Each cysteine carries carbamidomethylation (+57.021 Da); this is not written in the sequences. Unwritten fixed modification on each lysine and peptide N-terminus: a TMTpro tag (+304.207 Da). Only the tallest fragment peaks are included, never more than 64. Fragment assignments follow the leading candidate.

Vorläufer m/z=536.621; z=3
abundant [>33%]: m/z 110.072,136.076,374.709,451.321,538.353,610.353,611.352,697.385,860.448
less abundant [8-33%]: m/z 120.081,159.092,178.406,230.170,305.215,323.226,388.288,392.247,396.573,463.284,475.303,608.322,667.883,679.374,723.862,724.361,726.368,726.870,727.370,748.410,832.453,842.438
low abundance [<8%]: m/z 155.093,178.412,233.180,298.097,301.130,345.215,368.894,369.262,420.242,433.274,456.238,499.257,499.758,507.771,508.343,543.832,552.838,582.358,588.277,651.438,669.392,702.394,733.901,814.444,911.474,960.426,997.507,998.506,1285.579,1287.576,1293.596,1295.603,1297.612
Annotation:
451.321: y1 +K
611.352: y2 +C
748.410: y3 +H
374.709: y3²⁺
911.474: y4 +Y
456.238: y4²⁺
998.506: y5 +S
499.758: y5²⁺
392.247: b1 +S
463.284: b2 +A
610.353: b3 +F
697.385: b4 +S
860.448: b5 +Y
997.507: b6 +H
499.257: b6²⁺
679.374: b4-H2O
842.438: b5-H2O
582.358: a3
669.392: a4
832.453: a5
298.097: internal HC
301.130: internal YH
110.072: H immonium
120.081: F immonium
136.076: Y immonium
305.215: intact tag
Likeliest peptide: SAFSYHCK
How sure: very high
Lower-ranked matches: -
Modifications: only the fixed ones; Formula: C60[13C]14H112N14[15N]4O19S; Monoisotopic mass: 1606.8423 Da; Bond coverage: 7 of 7; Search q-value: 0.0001; From protein: RanBP-type and C3HC4-type zinc finger-containing protein 1 (RBCK1, Q9BYM8); Residues: 365-372; Observed mass: 1606.841 Da; Order taken from the database: none

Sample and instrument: Material from Homo sapiens was analysed. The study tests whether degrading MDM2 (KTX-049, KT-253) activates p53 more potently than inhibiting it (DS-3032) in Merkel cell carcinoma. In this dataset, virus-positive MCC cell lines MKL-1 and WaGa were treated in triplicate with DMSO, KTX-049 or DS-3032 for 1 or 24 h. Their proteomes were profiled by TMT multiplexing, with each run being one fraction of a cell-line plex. The enzyme used for digestion was trypsin. Instrument: Orbitrap Fusion Lumos; fragmentation: HCD.